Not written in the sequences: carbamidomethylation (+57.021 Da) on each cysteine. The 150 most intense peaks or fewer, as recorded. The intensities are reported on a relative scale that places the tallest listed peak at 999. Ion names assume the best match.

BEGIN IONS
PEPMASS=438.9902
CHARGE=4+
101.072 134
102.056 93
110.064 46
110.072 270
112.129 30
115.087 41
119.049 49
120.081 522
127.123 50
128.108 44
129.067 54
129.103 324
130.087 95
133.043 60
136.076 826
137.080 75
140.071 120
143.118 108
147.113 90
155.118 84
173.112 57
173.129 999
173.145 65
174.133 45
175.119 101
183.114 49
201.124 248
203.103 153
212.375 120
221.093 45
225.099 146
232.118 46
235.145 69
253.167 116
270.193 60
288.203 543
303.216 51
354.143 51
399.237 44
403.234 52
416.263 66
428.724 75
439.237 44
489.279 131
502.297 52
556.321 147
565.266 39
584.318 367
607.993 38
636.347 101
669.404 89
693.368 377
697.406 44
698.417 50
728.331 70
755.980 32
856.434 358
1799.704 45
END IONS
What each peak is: 147.113 y1, 303.216 y2, 489.279 y4, 636.347 y5, 693.368 y6, 856.434 y7, 428.724 y7 2+, 270.193 b2, 399.237 b3, 584.318 b5, 697.406 b6, 129.103 y1-H2O, 130.087 y1-NH3, 253.167 b2-NH3, 556.321 a5, 669.404 a6, 173.129 int TV-CO, 183.114 int TV-H2O, 201.124 int TV, 221.093 int YG, 101.072 immonium Q, 102.056 immonium E, 120.081 immonium F, 136.076 immonium Y, 137.080 immonium Y 13C, 174.133 int TV-CO 13C
Leading candidate: IREQGLTVYGFGERK 0.99
Mods: none
Calculated monoisotopic mass: 1751.9319 Da
Explained intensity: 66%
Bond coverage: 10 of 14
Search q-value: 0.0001
Protein: NYN domain-containing protein (H16_A3546, Q0K5W6)
Measured neutral mass: 1751.932 Da
Residues whose order the peaks leave open: I1-R2, Q4-G5, T7-V8, G12-E13

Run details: The sample is from Cupriavidus necator H16. Sample details: strain: Re2058/pCB113 (derived from H16); material: promoter pull-down eluate from crude protein extract; medium: mineral salts medium with canola oil and urea; treatment: promoter DNA pull-down. The peptides result from digestion with trypsin. Analysis was carried out on Q Exactive HF. The peak lists were processed by MaxQuant, which moves fragments of known charge to their 1+ m/z.